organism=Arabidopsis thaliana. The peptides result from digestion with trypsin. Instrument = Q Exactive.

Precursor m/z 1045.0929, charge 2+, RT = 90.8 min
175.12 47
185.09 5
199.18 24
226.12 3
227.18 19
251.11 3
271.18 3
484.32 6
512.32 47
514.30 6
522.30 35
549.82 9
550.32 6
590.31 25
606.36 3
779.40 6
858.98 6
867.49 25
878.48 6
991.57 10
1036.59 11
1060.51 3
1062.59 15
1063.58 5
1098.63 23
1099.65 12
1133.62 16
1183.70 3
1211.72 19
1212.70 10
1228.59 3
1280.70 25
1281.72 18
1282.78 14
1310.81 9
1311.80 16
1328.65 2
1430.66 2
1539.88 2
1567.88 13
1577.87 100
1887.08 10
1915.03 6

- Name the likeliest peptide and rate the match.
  {"LLERPSLFAALVQEYALR": "99%"}

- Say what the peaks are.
  y1 at 175.12; y4 at 522.30; y6 at 779.40; y7 at 878.48; y8 at 991.57; y9 at 1062.59; y10 at 1133.62; y11 at 1280.70; y14 at 1577.87; y15²⁺ at 867.49; b2 at 227.18; b4 at 512.32; b9²⁺ at 514.30; b10 at 1098.63; b10²⁺ at 549.82; b11 at 1211.72; b11²⁺ at 606.36; b14 at 1567.88; y2-NH3 at 271.18; y15-NH3²⁺ at 858.98; a2 at 199.18; a4 at 484.32; precursor-NH3²⁺ at 1036.59; internal PS at 185.09

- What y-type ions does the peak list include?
  y1, y4, y6, y7, y8, y9, y10, y11, y14 and y15.